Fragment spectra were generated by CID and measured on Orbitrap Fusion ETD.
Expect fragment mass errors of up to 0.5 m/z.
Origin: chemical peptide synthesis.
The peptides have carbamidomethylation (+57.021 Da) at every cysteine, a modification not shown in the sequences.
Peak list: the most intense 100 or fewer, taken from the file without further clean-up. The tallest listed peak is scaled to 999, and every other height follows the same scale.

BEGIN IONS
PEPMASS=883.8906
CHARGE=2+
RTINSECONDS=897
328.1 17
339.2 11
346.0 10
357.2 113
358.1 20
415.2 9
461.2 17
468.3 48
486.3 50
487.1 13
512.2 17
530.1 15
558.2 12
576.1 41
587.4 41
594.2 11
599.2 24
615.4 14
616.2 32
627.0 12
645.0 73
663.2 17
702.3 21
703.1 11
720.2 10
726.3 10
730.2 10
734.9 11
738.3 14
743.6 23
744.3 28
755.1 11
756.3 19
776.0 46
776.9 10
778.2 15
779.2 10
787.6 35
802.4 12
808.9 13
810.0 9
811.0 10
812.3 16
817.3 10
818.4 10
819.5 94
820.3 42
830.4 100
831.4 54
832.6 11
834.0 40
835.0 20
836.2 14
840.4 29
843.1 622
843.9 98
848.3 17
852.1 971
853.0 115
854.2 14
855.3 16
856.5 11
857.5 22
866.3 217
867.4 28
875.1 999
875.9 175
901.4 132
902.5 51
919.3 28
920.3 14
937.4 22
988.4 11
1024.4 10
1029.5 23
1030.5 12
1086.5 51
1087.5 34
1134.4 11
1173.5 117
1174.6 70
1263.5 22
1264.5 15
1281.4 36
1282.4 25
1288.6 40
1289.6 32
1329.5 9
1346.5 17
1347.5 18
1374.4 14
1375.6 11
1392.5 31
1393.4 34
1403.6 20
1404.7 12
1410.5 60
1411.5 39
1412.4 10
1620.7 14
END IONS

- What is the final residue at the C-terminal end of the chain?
  That is lysine (K).

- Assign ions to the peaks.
  357.2 = y(3) +PLK | 486.3 = y(4) +E | 830.4 = y(7) +SQE | 901.4 = y(8) +A | 1029.5 = y(9) +K | 1086.5 = y(10) +G | 1173.5 = y(11) +S | 587.4 = y(11)^2 | 1288.6 = y(12) +D | 645.0 = y(12)^2 | 1403.6 = y(13) +D | 702.3 = y(13)^2 | 776.0 = y(14)^2 +M(+15.99) | 819.5 = y(15)^2 +S | 866.3 = b(8) | 937.4 = b(9) +A | 1281.4 = b(12) +SQE | 1410.5 = b(13) +E | 468.3 = y(4)-H2O | 576.1 = b(5)-H2O | 919.3 = b(9)-H2O | 1263.5 = b(12)-H2O | 1392.5 = b(13)-H2O | 1393.4 = b(13)-NH3 | 875.1 = parent-H2O^2 | 358.1 = y(3) isotope | 487.1 = y(4) isotope | 831.4 = y(7) isotope | 867.4 = b(8) isotope | 902.5 = y(8) isotope | 1030.5 = y(9) isotope | 1087.5 = y(10) isotope | 1174.6 = y(11) isotope | 1264.5 = b(12)-H2O isotope | 1282.4 = b(12) isotope | 1289.6 = y(12) isotope | 1404.7 = y(13) isotope | 1411.5 = b(13) isotope

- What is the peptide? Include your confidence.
  ESM(+15.99)DDSGKASQEEPLK
Conf.: 0.99
Alternatives: n/a

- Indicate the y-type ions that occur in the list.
  y3, y4, y7, y8, y9, y10, y11, y12, y13, y14 and y15.

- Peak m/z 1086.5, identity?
  m/z 1086.5 corresponds to y(10), i.e. the last 10 residues (GKASQEEPLK), charge 1+.